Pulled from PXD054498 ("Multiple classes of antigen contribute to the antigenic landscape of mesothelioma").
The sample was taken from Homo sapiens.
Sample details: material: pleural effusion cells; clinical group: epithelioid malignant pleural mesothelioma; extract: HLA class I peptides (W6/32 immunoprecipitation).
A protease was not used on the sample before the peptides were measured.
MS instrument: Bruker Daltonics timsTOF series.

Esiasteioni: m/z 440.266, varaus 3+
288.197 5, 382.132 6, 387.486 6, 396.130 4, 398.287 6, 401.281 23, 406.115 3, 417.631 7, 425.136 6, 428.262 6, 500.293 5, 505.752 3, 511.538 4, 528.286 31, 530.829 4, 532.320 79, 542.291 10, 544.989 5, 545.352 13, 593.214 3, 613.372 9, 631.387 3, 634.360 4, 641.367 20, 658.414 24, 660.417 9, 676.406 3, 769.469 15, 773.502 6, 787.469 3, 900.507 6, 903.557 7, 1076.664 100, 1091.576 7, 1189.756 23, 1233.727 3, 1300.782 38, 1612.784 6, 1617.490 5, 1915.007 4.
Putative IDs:
* EIFRLKMILR	0.99
Mods: none
Molecular formula: C61H107N17O13S
Matched intensity: 65%
Bond coverage: 7 of 9
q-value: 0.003
Neutral mass: 1317.776 Da
Order not shown by the fragments: F3-R4, L9-R10
Labelled peaks: 288.197 y2, 398.287 internal RLK, 401.281 y3, 528.286 b4-H2O, 532.320 y4, 545.352 internal FRLK, 641.367 b5-H2O, 660.417 y5, 769.469 b6-H2O, 773.502 y6, 787.469 b6, 900.507 b7-H2O, 1076.664 y8, 1189.756 y9